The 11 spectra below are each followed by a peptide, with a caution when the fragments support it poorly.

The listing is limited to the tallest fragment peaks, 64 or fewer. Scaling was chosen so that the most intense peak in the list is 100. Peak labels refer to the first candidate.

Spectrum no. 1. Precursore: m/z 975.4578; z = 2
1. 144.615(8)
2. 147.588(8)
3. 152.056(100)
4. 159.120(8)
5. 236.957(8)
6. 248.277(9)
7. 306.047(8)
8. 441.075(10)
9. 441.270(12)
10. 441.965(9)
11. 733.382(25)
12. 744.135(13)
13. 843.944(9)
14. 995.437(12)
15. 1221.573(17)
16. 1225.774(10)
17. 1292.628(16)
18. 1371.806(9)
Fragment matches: 733.382 y6, 1221.573 y11, 1292.628 y12 +A
Hits:
- ELNETAASAESNPNFDLK (60%)

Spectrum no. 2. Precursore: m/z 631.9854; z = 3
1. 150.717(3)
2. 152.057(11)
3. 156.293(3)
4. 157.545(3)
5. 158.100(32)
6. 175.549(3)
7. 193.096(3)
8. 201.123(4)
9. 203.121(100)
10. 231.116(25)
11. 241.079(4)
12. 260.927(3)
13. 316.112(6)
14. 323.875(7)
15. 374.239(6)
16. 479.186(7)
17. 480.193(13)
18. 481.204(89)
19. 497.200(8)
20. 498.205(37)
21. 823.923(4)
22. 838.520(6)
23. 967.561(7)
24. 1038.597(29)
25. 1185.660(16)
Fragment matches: 374.239 y3 +LNK, 838.520 y7, 967.561 y8 +E, 1038.597 y9 +A, 1185.660 y10 +F, 231.116 b2 +MV, 203.121 a2, 316.112 internal EEG, 497.200 internal EGYF
Hits:
- MVEEGYFAELTHILNK (90%)

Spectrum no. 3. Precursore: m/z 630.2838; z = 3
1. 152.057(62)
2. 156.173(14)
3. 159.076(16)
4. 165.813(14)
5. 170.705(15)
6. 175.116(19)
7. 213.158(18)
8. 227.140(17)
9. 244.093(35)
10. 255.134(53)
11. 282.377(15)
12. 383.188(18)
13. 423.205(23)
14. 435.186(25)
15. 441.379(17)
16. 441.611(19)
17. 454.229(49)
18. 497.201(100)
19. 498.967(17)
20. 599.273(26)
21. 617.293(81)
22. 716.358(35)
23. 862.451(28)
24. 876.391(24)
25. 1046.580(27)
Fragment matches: 175.116 y1 +R, 159.076 b2 +AS, 617.293 b7, 876.391 b9 +QM
Hits:
- ASSARGSQMVC[Carbamidomethyl]FSSNGSR (60%)

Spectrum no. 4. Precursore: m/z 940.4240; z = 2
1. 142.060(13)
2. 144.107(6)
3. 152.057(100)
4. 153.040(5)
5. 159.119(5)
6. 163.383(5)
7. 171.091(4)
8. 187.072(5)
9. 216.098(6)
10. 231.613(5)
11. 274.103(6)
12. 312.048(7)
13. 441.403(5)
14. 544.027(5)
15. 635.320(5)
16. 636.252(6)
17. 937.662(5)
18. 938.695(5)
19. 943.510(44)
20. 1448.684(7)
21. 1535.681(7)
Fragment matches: 943.510 y8, 1448.684 y13, 1535.681 y14 +S, 216.098 b3 +SAG, 274.103 internal GES
Hits:
- SAGESSSDSEPDTIEQLK (60%)

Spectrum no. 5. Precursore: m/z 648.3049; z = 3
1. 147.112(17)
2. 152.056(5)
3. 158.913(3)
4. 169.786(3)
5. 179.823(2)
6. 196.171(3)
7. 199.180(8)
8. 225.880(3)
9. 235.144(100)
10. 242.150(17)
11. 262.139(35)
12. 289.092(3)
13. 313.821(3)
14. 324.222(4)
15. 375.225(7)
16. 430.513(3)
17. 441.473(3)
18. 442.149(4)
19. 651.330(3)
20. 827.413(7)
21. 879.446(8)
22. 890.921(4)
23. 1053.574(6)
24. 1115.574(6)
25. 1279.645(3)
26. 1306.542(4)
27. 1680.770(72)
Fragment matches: 147.112 y1 +K, 262.139 y2 +D, 375.225 y3 +I, 651.330 y5 +FE, 879.446 y7 +DI, 1115.574 y9 +HV, 1680.770 y14, 235.144 a2
Hits:
- YVGGC[Carbamidomethyl]QYHVDIFEIDK (90%)

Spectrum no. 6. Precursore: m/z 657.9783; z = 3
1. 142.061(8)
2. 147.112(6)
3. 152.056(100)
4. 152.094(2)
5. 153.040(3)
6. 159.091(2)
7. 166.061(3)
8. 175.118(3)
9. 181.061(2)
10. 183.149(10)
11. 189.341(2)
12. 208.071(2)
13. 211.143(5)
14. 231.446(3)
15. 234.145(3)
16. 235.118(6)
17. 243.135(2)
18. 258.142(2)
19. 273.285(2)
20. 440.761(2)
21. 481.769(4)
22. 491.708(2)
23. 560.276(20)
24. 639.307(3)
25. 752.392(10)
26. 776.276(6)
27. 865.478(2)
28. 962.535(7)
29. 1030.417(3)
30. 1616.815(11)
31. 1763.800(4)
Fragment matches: 147.112 y1 +K, 234.145 y2 +S, 639.307 y6, 752.392 y7 +I, 865.478 y8 +L, 962.535 y9 +P, 481.769 y9(2+), 1616.815 y15, 776.276 b7
Hits:
- [Gln->pyro-Glu]-QEDPGHEPHPLIGAYNSK (90%)

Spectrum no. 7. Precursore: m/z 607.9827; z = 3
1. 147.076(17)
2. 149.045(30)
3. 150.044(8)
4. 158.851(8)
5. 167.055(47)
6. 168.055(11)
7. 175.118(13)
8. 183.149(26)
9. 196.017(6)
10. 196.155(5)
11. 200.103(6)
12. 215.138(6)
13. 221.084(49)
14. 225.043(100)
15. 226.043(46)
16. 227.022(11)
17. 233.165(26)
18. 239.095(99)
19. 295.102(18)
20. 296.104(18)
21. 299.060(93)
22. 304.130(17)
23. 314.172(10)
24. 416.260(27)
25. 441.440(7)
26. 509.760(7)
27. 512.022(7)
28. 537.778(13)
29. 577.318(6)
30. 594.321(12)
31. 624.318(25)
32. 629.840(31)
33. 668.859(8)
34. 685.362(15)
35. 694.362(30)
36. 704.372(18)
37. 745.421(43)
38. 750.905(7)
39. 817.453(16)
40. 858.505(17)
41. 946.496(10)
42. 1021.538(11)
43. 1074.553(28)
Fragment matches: 704.372 y6, 817.453 y7 +L, 946.496 y8 +E, 1074.553 y10 +GA, 537.778 y10(2+), 594.321 y11(2+) +L, 629.840 y12(2+) +A, 694.362 y13(2+) +E, 750.905 y14(2+) +I, 685.362 y13-H2O(2+), 304.130 b3-H2O, 147.076 a2, 314.172 internal IEA
Hits:
- SSFIEALGAELTENRGK (99%)

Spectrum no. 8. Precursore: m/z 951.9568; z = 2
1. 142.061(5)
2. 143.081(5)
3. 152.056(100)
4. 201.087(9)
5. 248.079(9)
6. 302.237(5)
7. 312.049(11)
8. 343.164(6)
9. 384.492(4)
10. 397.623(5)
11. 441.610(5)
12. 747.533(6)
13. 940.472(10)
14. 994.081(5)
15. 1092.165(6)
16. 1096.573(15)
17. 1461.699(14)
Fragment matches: 940.472 y9, 1096.573 y11 +GV, 1461.699 y14 +DSY, 143.081 b2 +AA, 343.164 b4 +AE
Hits:
- AAAEVDSYGVSSYNASIAK (90%)

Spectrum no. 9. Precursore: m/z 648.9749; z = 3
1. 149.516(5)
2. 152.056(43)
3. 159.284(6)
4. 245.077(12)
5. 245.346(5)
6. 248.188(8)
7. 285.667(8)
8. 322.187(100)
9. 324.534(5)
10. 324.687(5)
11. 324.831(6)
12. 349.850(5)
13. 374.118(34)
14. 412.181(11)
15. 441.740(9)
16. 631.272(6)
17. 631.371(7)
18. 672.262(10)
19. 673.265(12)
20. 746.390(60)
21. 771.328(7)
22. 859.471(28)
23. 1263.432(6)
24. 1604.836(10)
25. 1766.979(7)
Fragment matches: 631.371 y5, 746.390 y6 +D, 859.471 y7 +I, 412.181 b4, 672.262 b6 +ME, 771.328 b7 +V, 374.118 internal DEE
Hits:
- NPEAMEVEDAIDEEILK (90%)

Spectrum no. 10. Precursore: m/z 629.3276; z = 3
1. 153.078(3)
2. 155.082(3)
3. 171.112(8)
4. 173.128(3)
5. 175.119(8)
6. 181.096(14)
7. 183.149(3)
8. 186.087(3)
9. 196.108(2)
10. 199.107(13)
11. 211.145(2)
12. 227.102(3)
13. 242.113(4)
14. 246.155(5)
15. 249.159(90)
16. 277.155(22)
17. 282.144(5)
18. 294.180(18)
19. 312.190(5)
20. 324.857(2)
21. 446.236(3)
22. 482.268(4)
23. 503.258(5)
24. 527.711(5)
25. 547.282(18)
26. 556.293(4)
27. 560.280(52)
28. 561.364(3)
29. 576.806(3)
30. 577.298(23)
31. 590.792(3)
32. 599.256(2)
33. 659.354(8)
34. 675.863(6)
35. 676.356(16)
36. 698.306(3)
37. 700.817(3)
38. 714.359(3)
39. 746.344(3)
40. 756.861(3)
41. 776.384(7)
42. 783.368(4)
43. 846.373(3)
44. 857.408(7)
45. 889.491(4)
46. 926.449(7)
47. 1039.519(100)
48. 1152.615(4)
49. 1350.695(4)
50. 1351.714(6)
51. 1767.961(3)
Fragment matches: 294.180 y2 +FK, 577.298 y5 +PGE, 714.359 y6 +H, 1039.519 y9 +PLD, 1152.615 y10 +L, 576.806 y10(2+), 1350.695 y12 +PT, 675.863 y12(2+), 277.155 b2 +YI, 560.280 y5-NH3, 249.159 a2, 155.082 internal PG, 171.112 internal TP-CO, 181.096 internal TP-H2O, 183.149 internal LP-CO, 199.107 internal TP, 211.145 internal LP, 312.190 internal PTL
Hits:
- YIASTPTLPLDHPGEFK (90%)

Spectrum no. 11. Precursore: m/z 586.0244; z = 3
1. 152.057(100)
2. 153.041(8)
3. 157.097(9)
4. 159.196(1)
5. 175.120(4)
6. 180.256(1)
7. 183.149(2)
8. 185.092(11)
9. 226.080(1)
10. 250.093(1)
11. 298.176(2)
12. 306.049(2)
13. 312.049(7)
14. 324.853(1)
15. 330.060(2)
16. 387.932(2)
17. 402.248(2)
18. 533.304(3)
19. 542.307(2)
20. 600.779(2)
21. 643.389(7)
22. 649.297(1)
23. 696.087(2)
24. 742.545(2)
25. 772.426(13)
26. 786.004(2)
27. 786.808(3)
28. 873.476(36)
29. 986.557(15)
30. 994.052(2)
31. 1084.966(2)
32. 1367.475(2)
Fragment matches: 175.120 y1 +R, 157.097 b3(2+) +KPS, 643.389 b13(2+)
Hits:
- KPSQPAKVPAAPIKAPR (60%)

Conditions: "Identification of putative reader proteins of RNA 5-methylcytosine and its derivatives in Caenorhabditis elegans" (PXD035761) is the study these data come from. The sample originates from Caenorhabditis elegans. Proteolysis: trypsin. Measured on Q Exactive. The peak lists were processed by MaxQuant, which moves fragments of known charge to their 1+ m/z.